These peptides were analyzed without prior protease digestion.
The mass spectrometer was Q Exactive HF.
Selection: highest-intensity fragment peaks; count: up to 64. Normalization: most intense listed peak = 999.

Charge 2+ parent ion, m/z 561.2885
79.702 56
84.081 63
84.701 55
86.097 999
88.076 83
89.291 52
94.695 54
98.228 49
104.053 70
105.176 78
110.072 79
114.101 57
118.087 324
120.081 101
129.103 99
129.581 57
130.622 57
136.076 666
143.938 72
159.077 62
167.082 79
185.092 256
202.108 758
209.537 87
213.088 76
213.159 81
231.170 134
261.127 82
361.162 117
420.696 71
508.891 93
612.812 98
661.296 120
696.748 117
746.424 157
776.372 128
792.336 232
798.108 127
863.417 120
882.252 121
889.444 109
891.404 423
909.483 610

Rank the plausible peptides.
DPYERMVLV
Certainty: 99%

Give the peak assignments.
y1 = 118.087, y2 = 231.170, y6 = 746.424, y7 = 909.483, b2 = 213.088, b5 = 661.296, b6 = 792.336, b7 = 891.404, y2-H2O = 213.159, a2 = 185.092, PYERMV internal = 776.372, immonium L/I = 86.097, immonium M = 104.053, immonium Y = 136.076

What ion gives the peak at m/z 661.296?
m/z 661.296 corresponds to b5, i.e. the first 5 residues (DPYER), charge 1+.

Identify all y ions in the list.
y1, y2, y6 and y7.